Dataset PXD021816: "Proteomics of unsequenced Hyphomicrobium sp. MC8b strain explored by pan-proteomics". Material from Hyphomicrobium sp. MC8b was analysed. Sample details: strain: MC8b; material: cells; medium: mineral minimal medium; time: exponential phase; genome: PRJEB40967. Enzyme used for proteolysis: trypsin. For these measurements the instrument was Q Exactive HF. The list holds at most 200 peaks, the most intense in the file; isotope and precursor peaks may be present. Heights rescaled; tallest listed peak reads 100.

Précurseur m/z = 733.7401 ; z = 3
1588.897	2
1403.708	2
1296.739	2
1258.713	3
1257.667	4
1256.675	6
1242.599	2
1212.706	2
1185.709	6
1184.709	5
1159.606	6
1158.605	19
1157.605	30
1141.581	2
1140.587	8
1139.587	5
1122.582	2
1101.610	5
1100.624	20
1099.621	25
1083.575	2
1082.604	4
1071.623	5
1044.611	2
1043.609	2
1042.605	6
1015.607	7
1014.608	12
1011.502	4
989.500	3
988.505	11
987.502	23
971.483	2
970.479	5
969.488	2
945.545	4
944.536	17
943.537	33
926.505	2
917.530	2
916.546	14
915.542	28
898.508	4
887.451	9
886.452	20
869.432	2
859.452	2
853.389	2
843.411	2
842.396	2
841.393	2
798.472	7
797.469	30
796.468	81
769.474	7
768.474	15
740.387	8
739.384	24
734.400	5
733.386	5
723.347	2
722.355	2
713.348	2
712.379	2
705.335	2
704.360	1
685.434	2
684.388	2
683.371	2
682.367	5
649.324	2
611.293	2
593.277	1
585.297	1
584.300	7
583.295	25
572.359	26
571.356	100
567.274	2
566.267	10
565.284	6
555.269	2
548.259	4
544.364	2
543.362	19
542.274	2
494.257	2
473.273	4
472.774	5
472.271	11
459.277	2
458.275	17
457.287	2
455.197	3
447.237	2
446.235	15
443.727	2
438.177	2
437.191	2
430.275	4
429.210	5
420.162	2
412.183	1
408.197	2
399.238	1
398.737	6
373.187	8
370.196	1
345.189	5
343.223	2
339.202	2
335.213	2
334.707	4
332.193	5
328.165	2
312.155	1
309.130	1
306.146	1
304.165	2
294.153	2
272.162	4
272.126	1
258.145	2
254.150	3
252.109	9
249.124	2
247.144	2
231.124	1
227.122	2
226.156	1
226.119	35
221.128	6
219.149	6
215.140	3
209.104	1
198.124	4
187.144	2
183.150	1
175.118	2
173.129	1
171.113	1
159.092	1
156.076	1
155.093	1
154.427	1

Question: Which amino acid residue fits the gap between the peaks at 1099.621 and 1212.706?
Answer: Between the peaks lies a gap of 113.085, matching leucine or isoleucine (L/I), for which the residue mass is 113.084.

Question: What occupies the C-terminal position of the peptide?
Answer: Lysine [K].

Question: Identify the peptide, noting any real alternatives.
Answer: RSTILPQFVGLTFGVHNGQK 0.99

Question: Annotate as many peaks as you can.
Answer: 571.356 = b5 | 796.468 = b7 | 226.119 = internal-PQ | 943.537 = b8 | 1157.605 = y11 | 797.469 = b7 isotope | 915.542 = a8 | 572.359 = b5 isotope | 1099.621 = b10 | 583.295 = y5 | 739.384 = y7 | 987.502 = y9 | 1100.624 = b10 isotope | 886.452 = y8 | 1158.605 = y11 isotope | 543.362 = a5 | 458.275 = b4 | 944.536 = b8 isotope | 768.474 = a7 | 446.235 = y4 | 916.546 = a8 isotope | 1014.608 = a9 | 988.505 = y9 isotope | 472.271 = b8^2+ | 566.267 = y5-17 | 887.451 = y8 isotope | 252.109 = internal-HN | 1140.587 = y11-17 | 740.387 = y7 isotope | 373.187 = internal-PQF | 584.300 = y5 isotope | 1015.607 = a9 isotope | 798.472 = b7 2nd isotope | 769.474 = a7 isotope | 1159.606 = y11 2nd isotope | 398.737 = b7^2+ | 1256.675 = y12 | 1042.605 = b9 | 1185.709 = a11 isotope | 221.128 = b4-17^2+ | 219.149 = internal-FV-28 | 1184.709 = a11 | 345.189 = b3 | 332.193 = y3 | 970.479 = y9-17 | 1139.587 = y11-18 | 682.367 = y6 | 472.774 = b8^2+ isotope | 429.210 = y4-17 | 334.707 = b6^2+ | 272.162 = internal-GLT | 945.545 = b8 2nd isotope | 198.124 = internal-PQ-28 | 473.273 = b8^2+ 2nd isotope | 1082.604 = b10-17 | 430.275 = a4 | 254.150 = internal-GLT-18 | 989.500 = y9 2nd isotope | 215.140 = internal-TI | 869.432 = y8-17 | 969.488 = y9-18 | 544.364 = a5 isotope | 408.197 = internal-GVHN | 437.191 = internal-HNGQ | 722.355 = y7-17 | 247.144 = internal-FV | 971.483 = y9-17 isotope | 1043.609 = b9 isotope | 1212.706 = b11 | 339.202 = internal-LPQ | 304.165 = internal-FVG | 443.727 = y8^2+ | 249.124 = internal-TF | 567.274 = y5-17 isotope | 1296.739 = b12-17 | 328.165 = b3-17 | 683.371 = y6 isotope | 258.145 = y2-17 | 459.277 = b4 isotope | 1141.581 = y11-17 isotope | 1044.611 = b9 2nd isotope | 494.257 = y9^2+ | 926.505 = b8-17 | 227.122 = internal-PQ isotope | 447.237 = y4 isotope | 294.153 = internal-GVH | 187.144 = internal-TI-28 | 309.130 = internal-HNG | 370.196 = y7^2+ | 171.113 = internal-GL | 306.146 = internal-TFG | 399.238 = b7^2+ isotope